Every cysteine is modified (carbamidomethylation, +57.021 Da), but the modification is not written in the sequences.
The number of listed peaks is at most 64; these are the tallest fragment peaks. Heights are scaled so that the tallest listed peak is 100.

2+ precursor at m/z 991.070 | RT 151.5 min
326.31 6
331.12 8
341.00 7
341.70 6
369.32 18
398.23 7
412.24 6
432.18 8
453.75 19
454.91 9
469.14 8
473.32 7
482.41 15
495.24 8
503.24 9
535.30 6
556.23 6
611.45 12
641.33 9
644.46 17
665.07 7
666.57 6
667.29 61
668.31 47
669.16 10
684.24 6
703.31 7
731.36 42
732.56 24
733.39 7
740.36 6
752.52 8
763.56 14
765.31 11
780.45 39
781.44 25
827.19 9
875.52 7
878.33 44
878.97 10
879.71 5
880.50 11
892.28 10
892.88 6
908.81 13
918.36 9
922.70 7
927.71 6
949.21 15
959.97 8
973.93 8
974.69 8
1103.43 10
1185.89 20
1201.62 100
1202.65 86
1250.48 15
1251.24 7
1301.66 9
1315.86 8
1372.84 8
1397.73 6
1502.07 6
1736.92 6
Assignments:
* 473.32 = y4
* 644.46 = y6 +GN
* 731.36 = y7 +S
* 878.33 = y8 +F
* 1201.62 = y11 +PLL
* 369.32 = b4
* 482.41 = b5 +I
* 667.29 = b7 +QG
* 780.45 = b8 +L
* 1103.43 = b11 +PLL
* 1250.48 = b12 +F
* 763.56 = b8-NH3
* 752.52 = a8
* 781.44 = b8 isotope
* 1202.65 = y11 isotope
Hits:
- [-17.0265]-QTGVIQGLPLLFSGNNLVK (fairly high)
Calculated mass: 1980.1044 Da
Matched intensity: 52%
Protein: N-acetylmuramoyl-L-alanine amidase AmiB (amiB, P26365)

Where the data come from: organism=Escherichia coli. Experimental condition: material: cells. Enzyme used for proteolysis: trypsin. Spectra were acquired by CID fragmentation; the instrument was LTQ Orbitrap Elite. Fragment tolerance: 0.5 m/z.